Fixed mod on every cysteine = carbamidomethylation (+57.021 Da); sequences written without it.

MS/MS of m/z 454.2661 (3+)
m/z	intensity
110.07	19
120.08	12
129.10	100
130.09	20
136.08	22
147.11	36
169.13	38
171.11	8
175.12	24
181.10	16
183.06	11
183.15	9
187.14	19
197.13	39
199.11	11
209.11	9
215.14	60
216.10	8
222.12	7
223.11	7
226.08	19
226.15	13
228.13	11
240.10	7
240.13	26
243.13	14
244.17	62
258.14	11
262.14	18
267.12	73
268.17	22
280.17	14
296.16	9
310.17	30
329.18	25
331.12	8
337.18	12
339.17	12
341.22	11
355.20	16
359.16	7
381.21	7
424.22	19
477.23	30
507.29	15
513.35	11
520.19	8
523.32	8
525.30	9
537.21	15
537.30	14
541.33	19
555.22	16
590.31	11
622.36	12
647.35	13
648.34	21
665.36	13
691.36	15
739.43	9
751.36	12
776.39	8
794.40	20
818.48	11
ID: EKPVAPPTPTVPK (99%)
Mods: none | Chemical formula: C63H105N15O18 | Monoisotopic mass: 1359.7762 Da | Explained intensity: 34% | Cleavages seen: 7 of 12 | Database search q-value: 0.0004 | Observed mass: 1359.776 Da
Fragment ions: 147.11 = y1, 244.17 = y2, 541.33 = y5, 739.43 = y7, 258.14 = b2, 355.20 = b3, 525.30 = b5, 622.36 = b6, 129.10 = y1-18, 130.09 = y1-17, 226.15 = y2-18, 523.32 = y5-18, 818.48 = y8-18, 240.13 = b2-18, 337.18 = b3-18, 507.29 = b5-18, 268.17 = int. PVA, 296.16 = int. PPT

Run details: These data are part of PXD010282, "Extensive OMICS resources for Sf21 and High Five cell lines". Species listed for the study: Spodoptera frugiperda and Trichoplusia ni. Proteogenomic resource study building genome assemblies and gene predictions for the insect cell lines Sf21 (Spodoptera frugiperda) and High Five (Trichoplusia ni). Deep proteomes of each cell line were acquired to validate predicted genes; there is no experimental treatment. Enzymatic digestion was performed using trypsin. Multiply charged fragments may be listed at their singly charged m/z, since the data were charge-deconvoluted.